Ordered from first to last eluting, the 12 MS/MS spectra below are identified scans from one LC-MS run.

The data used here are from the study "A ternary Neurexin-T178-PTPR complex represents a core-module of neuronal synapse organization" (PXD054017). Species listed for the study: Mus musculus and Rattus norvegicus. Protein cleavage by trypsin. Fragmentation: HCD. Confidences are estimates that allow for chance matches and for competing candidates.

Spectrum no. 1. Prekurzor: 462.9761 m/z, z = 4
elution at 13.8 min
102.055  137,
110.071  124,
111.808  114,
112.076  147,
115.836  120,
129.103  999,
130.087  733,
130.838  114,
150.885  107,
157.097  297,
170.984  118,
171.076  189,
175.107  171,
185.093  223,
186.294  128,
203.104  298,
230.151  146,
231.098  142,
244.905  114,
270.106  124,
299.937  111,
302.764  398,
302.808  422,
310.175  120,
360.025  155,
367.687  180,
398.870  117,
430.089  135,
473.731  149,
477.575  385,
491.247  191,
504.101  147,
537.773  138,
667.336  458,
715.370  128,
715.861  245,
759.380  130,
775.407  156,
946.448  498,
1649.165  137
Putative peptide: TTESPSATKPDDKEQSK, near certain, 99%
Calculated monoisotopic mass: 1847.8749 Da
Neutral mass: 1847.875 Da
Peaks accounted for: 491.25 -> y4, 310.18 -> y5²⁺, 367.69 -> y6²⁺, 946.45 -> y8, 473.73 -> y8²⁺, 537.77 -> y9²⁺, 667.34 -> y12²⁺, 715.86 -> y13²⁺, 477.58 -> y13³⁺, 759.38 -> y14²⁺, 203.10 -> b2, 129.10 -> y1-H2O, 130.09 -> y1-NH3, 185.09 -> b2-H2O, 175.11 -> a2, 230.15 -> internal-TK, 231.10 -> internal-TE, 102.06 -> immonium E

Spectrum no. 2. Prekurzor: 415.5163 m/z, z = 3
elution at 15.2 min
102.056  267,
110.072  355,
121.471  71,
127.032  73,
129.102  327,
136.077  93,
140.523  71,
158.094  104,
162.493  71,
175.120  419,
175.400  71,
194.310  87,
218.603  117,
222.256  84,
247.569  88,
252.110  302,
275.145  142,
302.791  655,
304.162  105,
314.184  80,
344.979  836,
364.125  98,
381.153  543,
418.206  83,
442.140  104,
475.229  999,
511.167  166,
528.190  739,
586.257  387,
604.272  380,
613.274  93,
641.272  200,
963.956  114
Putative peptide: NHEM[+15.9949]LEGNER, near certain, 99%
Calculated monoisotopic mass: 1243.5251 Da
Neutral mass: 1243.527 Da
Peaks accounted for: 175.12 -> y1, 304.16 -> y2, 418.21 -> y3, 475.23 -> y4, 604.27 -> y5, 252.11 -> b2, 381.15 -> b3, 528.19 -> b4, 641.27 -> b5, 158.09 -> y1-NH3, 586.26 -> y5-H2O, 364.13 -> b3-NH3, 511.17 -> b4-NH3, 613.27 -> a5, 102.06 -> immonium E, 110.07 -> immonium H

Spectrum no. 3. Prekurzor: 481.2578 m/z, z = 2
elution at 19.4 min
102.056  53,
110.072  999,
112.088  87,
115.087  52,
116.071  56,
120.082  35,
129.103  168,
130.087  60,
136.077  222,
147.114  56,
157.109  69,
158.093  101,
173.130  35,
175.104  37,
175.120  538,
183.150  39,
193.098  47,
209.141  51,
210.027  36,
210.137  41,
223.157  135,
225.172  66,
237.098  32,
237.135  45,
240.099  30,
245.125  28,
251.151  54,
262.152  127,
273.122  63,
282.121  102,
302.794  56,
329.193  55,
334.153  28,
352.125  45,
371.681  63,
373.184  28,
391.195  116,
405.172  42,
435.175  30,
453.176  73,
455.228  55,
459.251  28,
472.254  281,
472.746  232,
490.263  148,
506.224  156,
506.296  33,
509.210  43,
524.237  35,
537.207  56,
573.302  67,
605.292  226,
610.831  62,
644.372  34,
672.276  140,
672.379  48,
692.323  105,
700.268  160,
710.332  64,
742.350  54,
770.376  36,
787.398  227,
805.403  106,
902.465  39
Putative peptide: RLSDTVDR, near certain, 99%
Calculated monoisotopic mass: 960.4989 Da
Neutral mass: 960.501 Da
Peaks accounted for: 175.12 -> y1, 490.26 -> y4, 605.29 -> y5, 692.32 -> y6, 805.40 -> y7, 472.25 -> b4, 573.30 -> b5, 787.40 -> b7, 157.11 -> y1-H2O, 158.09 -> y1-NH3, 273.12 -> y2-NH3, 455.23 -> b4-NH3, 770.38 -> b7-NH3, 472.75 -> parent-NH3²⁺, 112.09 -> immonium R-NH3

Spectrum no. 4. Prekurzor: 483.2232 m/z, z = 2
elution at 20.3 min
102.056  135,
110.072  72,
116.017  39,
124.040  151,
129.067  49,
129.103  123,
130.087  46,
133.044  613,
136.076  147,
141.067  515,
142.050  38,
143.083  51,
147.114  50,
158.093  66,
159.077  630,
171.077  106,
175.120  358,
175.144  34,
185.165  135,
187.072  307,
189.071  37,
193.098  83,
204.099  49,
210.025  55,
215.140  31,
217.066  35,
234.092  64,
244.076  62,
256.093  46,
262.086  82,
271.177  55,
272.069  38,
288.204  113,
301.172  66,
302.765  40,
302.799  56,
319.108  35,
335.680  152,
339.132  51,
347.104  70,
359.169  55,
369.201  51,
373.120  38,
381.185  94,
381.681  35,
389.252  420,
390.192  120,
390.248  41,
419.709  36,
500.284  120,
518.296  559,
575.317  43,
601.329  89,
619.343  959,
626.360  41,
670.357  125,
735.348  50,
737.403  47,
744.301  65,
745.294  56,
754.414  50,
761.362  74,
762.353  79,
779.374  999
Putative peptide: GEC[+57.0215]TETLR, near certain, 99%
Calculated monoisotopic mass: 964.4284 Da
Neutral mass: 964.432 Da
Peaks accounted for: 175.12 -> y1, 288.20 -> y2, 389.25 -> y3, 518.30 -> y4, 619.34 -> y5, 779.37 -> y6, 390.19 -> y6²⁺, 187.07 -> b2, 347.10 -> b3, 158.09 -> y1-NH3, 271.18 -> y2-NH3, 500.28 -> y4-H2O, 601.33 -> y5-H2O, 301.17 -> y5-H2O²⁺, 761.36 -> y6-H2O, 762.35 -> y6-NH3, 381.19 -> y6-H2O²⁺, 381.68 -> y6-NH3²⁺, 159.08 -> a2, 319.11 -> a3, 215.14 -> internal-TL, 234.09 -> internal-C[+57.0215]T-CO, 244.08 -> internal-C[+57.0215]T-H2O, 262.09 -> internal-C[+57.0215]T, 102.06 -> immonium E, 133.04 -> immonium C(cam)

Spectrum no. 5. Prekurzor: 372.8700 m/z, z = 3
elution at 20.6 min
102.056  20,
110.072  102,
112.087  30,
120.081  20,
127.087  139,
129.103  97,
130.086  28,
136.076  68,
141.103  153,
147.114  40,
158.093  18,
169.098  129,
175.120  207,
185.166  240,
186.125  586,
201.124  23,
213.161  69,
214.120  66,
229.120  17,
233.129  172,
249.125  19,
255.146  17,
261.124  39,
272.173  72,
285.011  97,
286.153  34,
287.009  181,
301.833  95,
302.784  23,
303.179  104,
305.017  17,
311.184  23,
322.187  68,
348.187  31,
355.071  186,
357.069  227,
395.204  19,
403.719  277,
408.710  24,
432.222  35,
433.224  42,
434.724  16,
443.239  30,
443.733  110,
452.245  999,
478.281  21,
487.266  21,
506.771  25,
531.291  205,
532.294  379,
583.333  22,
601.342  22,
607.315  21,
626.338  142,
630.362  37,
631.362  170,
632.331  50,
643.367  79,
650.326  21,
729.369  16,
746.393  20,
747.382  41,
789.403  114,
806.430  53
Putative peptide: NVPYSQRPR, near certain, 99%
Calculated monoisotopic mass: 1115.5836 Da
Neutral mass: 1115.588 Da
Peaks accounted for: 175.12 -> y1, 272.17 -> y2, 643.37 -> y5, 322.19 -> y5²⁺, 806.43 -> y6, 403.72 -> y6²⁺, 452.25 -> y7²⁺, 301.83 -> y7³⁺, 214.12 -> b2, 158.09 -> y1-NH3, 255.15 -> y2-NH3, 626.34 -> y5-NH3, 789.40 -> y6-NH3, 395.20 -> y6-NH3²⁺, 443.24 -> y7-H2O²⁺, 443.73 -> y7-NH3²⁺, 186.13 -> a2, 233.13 -> internal-PY-CO, 261.12 -> internal-PY, 729.37 -> internal-PYSQRP, 112.09 -> immonium R-NH3, 136.08 -> immonium Y

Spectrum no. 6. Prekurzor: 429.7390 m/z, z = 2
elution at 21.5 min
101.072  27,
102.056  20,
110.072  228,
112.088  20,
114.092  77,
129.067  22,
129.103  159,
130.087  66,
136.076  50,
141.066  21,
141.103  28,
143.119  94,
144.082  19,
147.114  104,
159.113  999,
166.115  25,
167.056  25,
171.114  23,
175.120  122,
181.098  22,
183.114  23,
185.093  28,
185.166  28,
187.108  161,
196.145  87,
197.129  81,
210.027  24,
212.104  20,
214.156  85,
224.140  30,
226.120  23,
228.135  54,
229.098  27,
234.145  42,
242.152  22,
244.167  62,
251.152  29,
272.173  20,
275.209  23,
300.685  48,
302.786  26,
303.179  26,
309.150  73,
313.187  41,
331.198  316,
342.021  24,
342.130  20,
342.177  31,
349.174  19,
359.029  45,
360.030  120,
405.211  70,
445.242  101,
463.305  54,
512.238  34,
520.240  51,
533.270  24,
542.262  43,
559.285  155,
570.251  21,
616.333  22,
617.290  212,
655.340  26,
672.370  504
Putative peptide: SVLNNPSK, near certain, 99%
Calculated monoisotopic mass: 857.4607 Da
Neutral mass: 857.463 Da
Peaks accounted for: 147.11 -> y1, 234.15 -> y2, 331.20 -> y3, 445.24 -> y4, 559.29 -> y5, 672.37 -> y6, 187.11 -> b2, 129.10 -> y1-H2O, 130.09 -> y1-NH3, 313.19 -> y3-H2O, 542.26 -> y5-NH3, 655.34 -> y6-NH3, 159.11 -> a2, 185.09 -> internal-PS, 212.10 -> internal-NP, 228.14 -> internal-LN, 342.18 -> internal-LNN

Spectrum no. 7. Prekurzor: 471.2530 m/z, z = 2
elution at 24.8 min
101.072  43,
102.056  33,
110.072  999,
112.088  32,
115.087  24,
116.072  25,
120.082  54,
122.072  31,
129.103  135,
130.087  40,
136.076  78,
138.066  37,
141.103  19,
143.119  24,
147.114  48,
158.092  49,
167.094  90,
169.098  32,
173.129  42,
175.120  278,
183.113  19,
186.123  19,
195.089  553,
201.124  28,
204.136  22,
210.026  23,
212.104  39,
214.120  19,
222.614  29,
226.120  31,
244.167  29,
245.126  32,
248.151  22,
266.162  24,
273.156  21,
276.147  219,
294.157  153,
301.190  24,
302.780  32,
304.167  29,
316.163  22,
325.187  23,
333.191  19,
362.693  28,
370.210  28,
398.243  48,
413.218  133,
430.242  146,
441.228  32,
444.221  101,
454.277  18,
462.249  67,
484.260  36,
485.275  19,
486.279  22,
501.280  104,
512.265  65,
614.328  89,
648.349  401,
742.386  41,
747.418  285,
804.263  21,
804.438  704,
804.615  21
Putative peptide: HGVFAPASR, near certain, 99%
Calculated monoisotopic mass: 940.4879 Da
Neutral mass: 940.491 Da
Peaks accounted for: 175.12 -> y1, 333.19 -> y3, 430.24 -> y4, 501.28 -> y5, 648.35 -> y6, 747.42 -> y7, 804.44 -> y8, 195.09 -> b2, 294.16 -> b3, 441.23 -> b4, 512.27 -> b5, 158.09 -> y1-NH3, 245.13 -> y2-NH3, 316.16 -> y3-NH3, 413.22 -> y4-NH3, 276.15 -> b3-H2O, 167.09 -> a2, 266.16 -> a3, 462.25 -> parent-H2O²⁺, 141.10 -> internal-AP-CO, 169.10 -> internal-AP, 304.17 -> internal-GVF, 110.07 -> immonium H, 112.09 -> immonium R-NH3, 120.08 -> immonium F

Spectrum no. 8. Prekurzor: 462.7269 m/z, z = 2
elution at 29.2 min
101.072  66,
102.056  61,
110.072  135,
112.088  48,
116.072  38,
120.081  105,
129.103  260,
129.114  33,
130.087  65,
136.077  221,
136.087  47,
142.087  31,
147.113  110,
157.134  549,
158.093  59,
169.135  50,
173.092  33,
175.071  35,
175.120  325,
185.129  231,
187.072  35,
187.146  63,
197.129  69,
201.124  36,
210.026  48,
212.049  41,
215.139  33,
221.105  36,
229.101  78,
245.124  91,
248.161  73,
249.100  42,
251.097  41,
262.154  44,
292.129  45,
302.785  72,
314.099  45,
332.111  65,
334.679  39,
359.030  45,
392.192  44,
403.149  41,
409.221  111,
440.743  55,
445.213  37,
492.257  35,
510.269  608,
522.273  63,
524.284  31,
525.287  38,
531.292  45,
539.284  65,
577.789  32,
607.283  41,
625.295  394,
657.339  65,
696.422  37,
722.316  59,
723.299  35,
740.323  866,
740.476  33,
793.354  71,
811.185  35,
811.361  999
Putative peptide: IADDTFSR, near certain, 99%
Calculated monoisotopic mass: 923.4349 Da
Neutral mass: 923.439 Da
Peaks accounted for: 175.12 -> y1, 262.15 -> y2, 409.22 -> y3, 510.27 -> y4, 625.30 -> y5, 740.32 -> y6, 811.36 -> y7, 185.13 -> b2, 158.09 -> y1-NH3, 245.12 -> y2-NH3, 392.19 -> y3-NH3, 492.26 -> y4-H2O, 607.28 -> y5-H2O, 722.32 -> y6-H2O, 723.30 -> y6-NH3, 793.35 -> y7-H2O, 157.13 -> a2, 187.07 -> internal-AD, 314.10 -> internal-DDT-H2O, 332.11 -> internal-DDT, 403.15 -> internal-ADDT, 112.09 -> immonium R-NH3, 120.08 -> immonium F, 129.11 -> immonium R

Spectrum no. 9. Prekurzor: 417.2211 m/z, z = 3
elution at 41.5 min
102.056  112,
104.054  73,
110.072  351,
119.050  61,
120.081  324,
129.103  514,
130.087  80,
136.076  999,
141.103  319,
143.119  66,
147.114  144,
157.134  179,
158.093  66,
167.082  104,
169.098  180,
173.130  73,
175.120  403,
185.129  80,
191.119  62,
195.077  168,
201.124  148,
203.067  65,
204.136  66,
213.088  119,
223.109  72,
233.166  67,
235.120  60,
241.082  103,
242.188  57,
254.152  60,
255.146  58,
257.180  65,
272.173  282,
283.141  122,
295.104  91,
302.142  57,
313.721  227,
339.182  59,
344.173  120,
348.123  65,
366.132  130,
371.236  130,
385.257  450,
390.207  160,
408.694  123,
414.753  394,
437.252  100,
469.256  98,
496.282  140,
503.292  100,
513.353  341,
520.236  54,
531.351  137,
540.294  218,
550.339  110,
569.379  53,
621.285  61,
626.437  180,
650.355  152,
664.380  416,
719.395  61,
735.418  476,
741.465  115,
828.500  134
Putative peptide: EEYSDLKLPR, near certain, 99%
Calculated monoisotopic mass: 1248.6350 Da
Neutral mass: 1248.641 Da
Peaks accounted for: 175.12 -> y1, 272.17 -> y2, 385.26 -> y3, 513.35 -> y4, 257.18 -> y4²⁺, 626.44 -> y5, 313.72 -> y5²⁺, 741.47 -> y6, 371.24 -> y6²⁺, 828.50 -> y7, 414.75 -> y7²⁺, 496.28 -> y8²⁺, 158.09 -> y1-NH3, 255.15 -> y2-NH3, 241.08 -> b2-H2O, 102.06 -> a1, 348.12 -> internal-YSD-H2O, 366.13 -> internal-YSD, 136.08 -> immonium Y

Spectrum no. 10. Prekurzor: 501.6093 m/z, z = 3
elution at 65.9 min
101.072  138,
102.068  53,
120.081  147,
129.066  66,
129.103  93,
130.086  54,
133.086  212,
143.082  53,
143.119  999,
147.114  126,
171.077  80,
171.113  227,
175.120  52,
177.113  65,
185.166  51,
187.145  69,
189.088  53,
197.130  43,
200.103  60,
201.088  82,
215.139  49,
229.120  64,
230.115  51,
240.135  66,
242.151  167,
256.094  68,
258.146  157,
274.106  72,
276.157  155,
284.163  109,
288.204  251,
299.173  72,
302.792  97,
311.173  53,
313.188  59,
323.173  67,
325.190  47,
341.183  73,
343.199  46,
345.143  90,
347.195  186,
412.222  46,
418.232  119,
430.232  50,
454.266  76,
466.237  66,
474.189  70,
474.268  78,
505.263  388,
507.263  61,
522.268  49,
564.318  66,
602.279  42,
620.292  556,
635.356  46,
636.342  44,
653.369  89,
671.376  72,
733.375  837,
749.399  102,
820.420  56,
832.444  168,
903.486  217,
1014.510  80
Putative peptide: GLSTLQAVLDSAAEK, near certain, 99%
Calculated monoisotopic mass: 1501.7988 Da
Neutral mass: 1501.806 Da
Peaks accounted for: 147.11 -> y1, 276.16 -> y2, 347.20 -> y3, 418.23 -> y4, 505.26 -> y5, 620.29 -> y6, 733.38 -> y7, 832.44 -> y8, 903.49 -> y9, 171.11 -> b2, 258.15 -> b3, 671.38 -> b7, 129.10 -> y1-H2O, 130.09 -> y1-NH3, 602.28 -> y6-H2O, 1014.51 -> y10-NH3, 240.14 -> b3-H2O, 341.18 -> b4-H2O, 454.27 -> b5-H2O, 653.37 -> b7-H2O, 143.12 -> a2, 143.08 -> internal-AA, 171.08 -> internal-ST-H2O, 187.15 -> internal-TL-CO, 189.09 -> internal-ST, 197.13 -> internal-TL-H2O, 200.10 -> internal-QA, 201.09 -> internal-AE, 215.14 -> internal-TL, 229.12 -> internal-LD, 230.12 -> internal-SAA, 242.15 -> internal-LQ, 256.09 -> internal-DSA-H2O, 274.11 -> internal-DSA, 299.17 -> internal-QAV, 313.19 -> internal-LQA, 325.19 -> internal-TLQ-H2O, 343.20 -> internal-TLQ, 345.14 -> internal-DSAA, 430.23 -> internal-STLQ, 101.07 -> immonium Q

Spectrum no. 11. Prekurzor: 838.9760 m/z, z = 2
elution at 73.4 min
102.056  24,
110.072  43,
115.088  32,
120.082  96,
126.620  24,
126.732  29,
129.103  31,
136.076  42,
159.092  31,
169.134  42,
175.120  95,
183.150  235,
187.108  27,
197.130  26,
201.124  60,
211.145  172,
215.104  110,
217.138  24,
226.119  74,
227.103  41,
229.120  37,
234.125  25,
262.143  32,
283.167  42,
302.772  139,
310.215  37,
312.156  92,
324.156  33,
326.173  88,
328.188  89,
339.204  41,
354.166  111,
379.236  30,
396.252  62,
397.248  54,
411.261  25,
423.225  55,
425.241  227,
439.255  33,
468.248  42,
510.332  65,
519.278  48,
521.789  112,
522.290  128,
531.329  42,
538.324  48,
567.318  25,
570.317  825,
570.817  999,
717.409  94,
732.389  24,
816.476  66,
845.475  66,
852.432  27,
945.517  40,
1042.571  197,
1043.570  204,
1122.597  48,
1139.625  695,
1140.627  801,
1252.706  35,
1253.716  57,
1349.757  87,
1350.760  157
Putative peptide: VDLPLPPEVWTAALR, near certain, 99%
Calculated monoisotopic mass: 1675.9297 Da
Neutral mass: 1675.937 Da
Peaks accounted for: 175.12 -> y1, 531.33 -> y5, 717.41 -> y6, 816.48 -> y7, 945.52 -> y8, 1042.57 -> y9, 521.79 -> y9²⁺, 1139.63 -> y10, 570.32 -> y10²⁺, 1252.71 -> y11, 1349.76 -> y12, 215.10 -> b2, 328.19 -> b3, 425.24 -> b4, 538.32 -> b5, 1122.60 -> y10-NH3, 187.11 -> a2, 397.25 -> a4, 510.33 -> a5, 324.16 -> internal-PPE, 326.17 -> internal-DLP, 423.23 -> internal-PPEV, 439.26 -> internal-DLPL, 102.06 -> immonium E, 159.09 -> immonium W, 522.29 -> y9²⁺ isotope, 570.82 -> y10²⁺ isotope, 1043.57 -> y9 isotope, 1140.63 -> y10 isotope

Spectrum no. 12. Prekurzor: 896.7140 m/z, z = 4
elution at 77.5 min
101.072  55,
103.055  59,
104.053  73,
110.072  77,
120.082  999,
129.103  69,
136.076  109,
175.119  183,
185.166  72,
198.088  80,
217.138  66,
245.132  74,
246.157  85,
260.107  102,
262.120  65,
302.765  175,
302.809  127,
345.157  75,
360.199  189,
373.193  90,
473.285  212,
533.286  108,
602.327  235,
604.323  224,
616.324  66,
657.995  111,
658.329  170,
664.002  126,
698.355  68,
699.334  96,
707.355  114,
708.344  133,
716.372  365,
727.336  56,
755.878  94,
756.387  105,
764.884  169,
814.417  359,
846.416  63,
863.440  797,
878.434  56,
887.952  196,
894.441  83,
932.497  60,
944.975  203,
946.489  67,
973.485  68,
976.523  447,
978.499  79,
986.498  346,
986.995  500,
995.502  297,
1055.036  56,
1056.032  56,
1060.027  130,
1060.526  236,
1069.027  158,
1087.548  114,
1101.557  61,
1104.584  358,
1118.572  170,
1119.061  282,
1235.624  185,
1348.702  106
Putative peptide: NAPLHAPPSEHYTIVFNTFVLMQLFNEINAR, near certain, 99%
Calculated monoisotopic mass: 3582.8082 Da
Neutral mass: 3582.827 Da
Peaks accounted for: 175.12 -> y1, 246.16 -> y2, 360.20 -> y3, 473.29 -> y4, 602.33 -> y5, 716.37 -> y6, 863.44 -> y7, 976.52 -> y8, 1104.58 -> y9, 1235.62 -> y10, 1348.70 -> y11, 533.29 -> b5, 604.32 -> b6, 708.34 -> b13²⁺, 764.88 -> b14²⁺, 814.42 -> b15²⁺, 887.95 -> b16²⁺, 944.98 -> b17²⁺, 995.50 -> b18²⁺, 664.00 -> b18³⁺, 1069.03 -> b19²⁺, 1118.57 -> b20²⁺, 698.36 -> y6-H2O, 846.42 -> y7-NH3, 1087.55 -> y9-NH3, 755.88 -> b14-H2O²⁺, 986.50 -> b18-H2O²⁺, 1060.03 -> b19-H2O²⁺, 1060.53 -> b19-NH3²⁺, 217.14 -> internal-LM-CO, 245.13 -> internal-LM, 260.11 -> internal-MQ, 262.12 -> internal-FN, 373.19 -> internal-LMQ, 101.07 -> immonium Q, 104.05 -> immonium M, 110.07 -> immonium H, 120.08 -> immonium F, 136.08 -> immonium Y, 987.00 -> b18-H2O²⁺ isotope